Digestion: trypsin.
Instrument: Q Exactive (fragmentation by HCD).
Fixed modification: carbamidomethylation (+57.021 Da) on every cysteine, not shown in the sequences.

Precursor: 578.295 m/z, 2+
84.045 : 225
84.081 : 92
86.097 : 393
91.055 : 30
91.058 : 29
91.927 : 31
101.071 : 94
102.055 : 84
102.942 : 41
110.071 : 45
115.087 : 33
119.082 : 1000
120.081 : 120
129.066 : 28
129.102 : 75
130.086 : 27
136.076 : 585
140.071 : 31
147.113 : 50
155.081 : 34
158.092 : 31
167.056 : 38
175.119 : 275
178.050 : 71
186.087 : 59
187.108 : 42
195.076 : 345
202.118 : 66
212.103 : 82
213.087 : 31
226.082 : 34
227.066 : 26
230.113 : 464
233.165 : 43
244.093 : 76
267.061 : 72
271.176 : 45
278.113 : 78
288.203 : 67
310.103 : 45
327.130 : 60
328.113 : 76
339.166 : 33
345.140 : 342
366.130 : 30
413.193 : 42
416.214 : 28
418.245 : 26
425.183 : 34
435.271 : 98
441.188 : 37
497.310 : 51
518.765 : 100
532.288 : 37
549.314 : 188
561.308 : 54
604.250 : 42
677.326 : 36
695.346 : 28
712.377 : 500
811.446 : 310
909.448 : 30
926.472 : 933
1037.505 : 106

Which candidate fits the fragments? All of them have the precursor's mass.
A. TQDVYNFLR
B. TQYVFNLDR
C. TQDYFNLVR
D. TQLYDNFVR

TQDVYNFLR, option A.

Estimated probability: 99%
Assignments: y1 175.119, y2 288.203, y3 435.271, y4 549.314, y5 712.377, y6 811.446, y7 926.472, b2 230.113, b3 345.140, y1-NH3 158.092, y2-NH3 271.176, y3-NH3 418.245, y4-NH3 532.288, y5-NH3 695.346, y7-NH3 909.448, y8-NH3 1037.505, y8-H2O++ 518.765, b2-H2O 212.103, b2-NH3 213.087, b3-H2O 327.130, b3-NH3 328.113, a2 202.118, internal QD 244.093, internal YN 278.113, internal YNF 425.183, Q-NH3 immonium 84.045, L/I immonium 86.097, Q immonium 101.071, F immonium 120.081, Y immonium 136.076